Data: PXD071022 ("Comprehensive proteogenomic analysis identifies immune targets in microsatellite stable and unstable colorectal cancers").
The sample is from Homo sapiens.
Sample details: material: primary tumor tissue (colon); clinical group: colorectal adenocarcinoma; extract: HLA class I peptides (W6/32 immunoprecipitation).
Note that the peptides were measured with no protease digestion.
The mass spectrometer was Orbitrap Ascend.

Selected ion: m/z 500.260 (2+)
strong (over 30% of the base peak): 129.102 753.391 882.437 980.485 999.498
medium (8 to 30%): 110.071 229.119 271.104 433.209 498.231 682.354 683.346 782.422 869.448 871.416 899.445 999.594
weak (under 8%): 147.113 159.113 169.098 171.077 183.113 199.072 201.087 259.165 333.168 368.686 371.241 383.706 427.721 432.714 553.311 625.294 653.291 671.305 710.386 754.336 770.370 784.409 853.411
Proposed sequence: KTVSHEAEV (0.99)
Chemical formula: C42H70N12O16 | Matched intensity: 38% | Cleavages seen: 7 of 8 | Neutral mass: 998.505 Da | Stretches of unproven order: S4-H5
Fragment ions: 882.437 [b8] | 753.391 [b7] | 229.119 [y2-18] | 110.071 [imm. H] | 871.416 [y8] | 682.354 [b6] | 433.209 [b8-17^2] | 653.291 [y6-18] | 368.686 [b7-17^2] | 770.370 [y7] | 432.714 [b8-18^2] | 853.411 [y8-18] | 553.311 [b5] | 671.305 [y6] | 333.168 [b6-17^2]